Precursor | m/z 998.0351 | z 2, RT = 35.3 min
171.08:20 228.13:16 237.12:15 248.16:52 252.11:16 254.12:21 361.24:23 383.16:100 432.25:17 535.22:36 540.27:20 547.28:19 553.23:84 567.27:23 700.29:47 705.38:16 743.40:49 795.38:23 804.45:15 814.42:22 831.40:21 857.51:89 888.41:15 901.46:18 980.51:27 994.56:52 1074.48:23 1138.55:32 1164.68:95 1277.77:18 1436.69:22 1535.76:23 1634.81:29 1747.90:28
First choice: VN(-17.03)GESTFIGIHPSNVVLTK
Posterior probability: 70%
Other candidates: none
Precursor neutral mass: 1994.056 Da
Marked peaks:
  248.16 y2
  254.12 b3
  361.24 y3
  383.16 b4
  553.23 b6-H2O
  700.29 b7-H2O
  831.40 b8
  857.51 y8
  888.41 b9
  994.56 y9
  1138.55 b11
  1164.68 y11
  1277.77 y12
  1436.69 b14
  1535.76 b15
  1634.81 b16
  1747.90 b17

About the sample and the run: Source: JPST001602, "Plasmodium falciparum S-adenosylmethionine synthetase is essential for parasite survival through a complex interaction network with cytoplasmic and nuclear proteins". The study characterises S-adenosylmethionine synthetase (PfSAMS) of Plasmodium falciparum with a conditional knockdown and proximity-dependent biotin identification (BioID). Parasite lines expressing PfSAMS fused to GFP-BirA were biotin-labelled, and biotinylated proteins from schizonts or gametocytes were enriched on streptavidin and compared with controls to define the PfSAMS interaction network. Recorded for this sample: organism: Plasmodium falciparum; strain: NF54; extract: streptavidin pull-down of biotinylated proteins; method: nanoLC-MS/MS Orbitrap Exploris 480 DDA positive mode. Digestion protease: trypsin. Precursors were fragmented using HCD.